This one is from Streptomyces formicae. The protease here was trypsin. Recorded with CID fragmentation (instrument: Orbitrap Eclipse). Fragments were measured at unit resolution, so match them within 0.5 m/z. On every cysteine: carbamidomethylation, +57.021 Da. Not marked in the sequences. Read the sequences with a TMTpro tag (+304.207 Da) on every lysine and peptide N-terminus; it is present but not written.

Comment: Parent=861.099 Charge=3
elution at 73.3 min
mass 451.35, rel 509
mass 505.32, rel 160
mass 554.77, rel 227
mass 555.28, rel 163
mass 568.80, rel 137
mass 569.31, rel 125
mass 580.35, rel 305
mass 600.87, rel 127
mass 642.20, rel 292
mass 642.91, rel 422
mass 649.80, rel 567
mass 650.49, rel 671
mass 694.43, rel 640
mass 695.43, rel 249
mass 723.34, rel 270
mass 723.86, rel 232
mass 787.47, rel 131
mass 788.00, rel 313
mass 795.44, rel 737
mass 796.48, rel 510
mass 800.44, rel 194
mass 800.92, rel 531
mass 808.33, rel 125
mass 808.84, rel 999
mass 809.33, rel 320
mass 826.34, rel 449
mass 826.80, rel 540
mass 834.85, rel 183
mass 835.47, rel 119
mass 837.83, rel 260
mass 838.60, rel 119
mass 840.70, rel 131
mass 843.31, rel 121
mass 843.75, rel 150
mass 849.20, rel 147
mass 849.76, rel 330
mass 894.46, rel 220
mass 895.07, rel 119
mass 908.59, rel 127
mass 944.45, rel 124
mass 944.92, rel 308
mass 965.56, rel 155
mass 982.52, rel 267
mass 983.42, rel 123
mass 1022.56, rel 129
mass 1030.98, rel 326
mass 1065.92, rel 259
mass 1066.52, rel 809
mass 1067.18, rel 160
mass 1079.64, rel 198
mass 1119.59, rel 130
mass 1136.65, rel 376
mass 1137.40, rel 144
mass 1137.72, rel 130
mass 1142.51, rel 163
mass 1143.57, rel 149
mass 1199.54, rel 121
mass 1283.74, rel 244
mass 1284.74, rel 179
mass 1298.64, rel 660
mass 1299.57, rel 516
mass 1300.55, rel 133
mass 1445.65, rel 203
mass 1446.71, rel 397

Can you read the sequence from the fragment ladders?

The precursor at m/z 861.099, charge 3+, has a neutral mass of 2580.275 Da.

Reading from the C-terminal end, the y series starts at water plus a proton (19.018):
y1 451.35: +432.33 = K(+304.21)
y2 580.35: +129.00 = E
y3 694.43: +114.08 = N
y4 795.44: +101.01 = T
y5 908.59: +113.15 = L/I
y6 965.56: +56.97 = G
y7 1022.56: +57.00 = G
y8 1079.64: +57.08 = G
y9 1136.65: +57.01 = G
y10 1283.74: +147.09 = F
From the last y ion up to MH+: 1297.54 = an open gap

With a proton (1.007) as the starting point, the b ladder from the N-terminus reads:
b2 505.32: +504.31 = a gap (could be A + E, or L/I + S, or T + V, after taking off the terminal +304.21, in either order)
b ion 982.52: +477.20 = an open gap
b ion 1142.51: +159.99 = C(+57.02)
b ion 1199.54: +57.03 = G
b ion 1298.64: +99.10 = V
b ion 1445.65: +147.01 = F

These singly charged ions give only part of the sequence: [504.31][477.20]CGVFGGGGLTNEK. I and L are not distinguished.

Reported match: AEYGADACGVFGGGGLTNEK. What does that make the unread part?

Gap 504.31 -> [+304.2071]-AE (504.287)
Gap 477.20 -> YGADA (477.186)
Total: 2580.278 Da calculated, 2580.275 Da from the precursor.

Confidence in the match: 99%
Annotated peaks: b(14)²⁺ (808.84) | y(4) (795.44) | b(10) (1298.64) | y(3) (694.43) | b(10)²⁺ (649.80) | b(10) iso1 (1299.57) | y(1) (451.35) | y(9) (1136.65) | b(17)²⁺ (944.92) | y(2) (580.35) | b(11)²⁺ (723.34) | b(7) (982.52) | b(19)²⁺ (1065.92) | y(3) iso1 (695.43) | y(10) (1283.74) | b(11) (1445.65) | y(8) (1079.64) | y(13)²⁺ (800.44) | y(10) iso1 (1284.74) | b(8) (1142.51) | b(2) (505.32) | y(6) (965.56) | b(8) iso1 (1143.57) | y(9)²⁺ (568.80) | y(9)-NH3 (1119.59) | y(7) (1022.56) | y(5) (908.59) | b(7) iso1 (983.42) | b(9) (1199.54)